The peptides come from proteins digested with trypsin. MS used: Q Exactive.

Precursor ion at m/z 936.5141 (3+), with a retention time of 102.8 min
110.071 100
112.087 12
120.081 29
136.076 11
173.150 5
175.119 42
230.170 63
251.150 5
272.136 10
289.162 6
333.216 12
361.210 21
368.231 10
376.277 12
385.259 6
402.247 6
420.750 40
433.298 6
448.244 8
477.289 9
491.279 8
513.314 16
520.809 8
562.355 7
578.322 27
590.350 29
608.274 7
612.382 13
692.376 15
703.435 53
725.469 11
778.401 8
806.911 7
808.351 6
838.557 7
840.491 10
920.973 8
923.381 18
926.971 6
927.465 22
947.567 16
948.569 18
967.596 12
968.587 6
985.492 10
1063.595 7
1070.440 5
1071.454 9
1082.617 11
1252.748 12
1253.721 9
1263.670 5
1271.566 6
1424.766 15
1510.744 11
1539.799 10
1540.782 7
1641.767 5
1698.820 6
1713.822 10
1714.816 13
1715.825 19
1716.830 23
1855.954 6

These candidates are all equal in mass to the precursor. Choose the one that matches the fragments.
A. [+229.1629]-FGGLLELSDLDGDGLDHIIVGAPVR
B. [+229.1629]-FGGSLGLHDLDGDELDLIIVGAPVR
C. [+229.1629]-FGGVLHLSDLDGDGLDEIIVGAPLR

The answer is C.

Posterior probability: 0.99
Peak identities:
| m/z | ion |
|---|---|
| 175.119 | y1 |
| 385.259 | y3 |
| 513.314 | y5 |
| 612.382 | y6 |
| 725.469 | y7 |
| 838.557 | y8 |
| 967.596 | y9 |
| 1082.617 | y10 |
| 1424.766 | y14 |
| 1539.799 | y15 |
| 491.279 | b3 |
| 590.350 | b4 |
| 703.435 | b5 |
| 840.491 | b6 |
| 420.750 | b6^2 |
| 477.289 | b7^2 |
| 520.809 | b8^2 |
| 578.322 | b9^2 |
| 692.376 | b11^2 |
| 778.401 | b13^2 |
| 806.911 | b14^2 |
| 920.973 | b16^2 |
| 985.492 | b17^2 |
| 368.231 | y3-NH3 |
| 562.355 | a4 |
| 251.150 | int(LH) |
| 110.071 | Imm-H |
| 112.087 | Imm-R-NH3 |
| 120.081 | Imm-F |
| 230.170 | tag ion |
Probably mixed in: [+229.1629]-MSC[+57.0215]AEDFLSVVLNR [z=2] - y2 289.162, y3 402.247, b2 448.244, b3 608.274, b5 808.351, b6 923.381, y8 947.567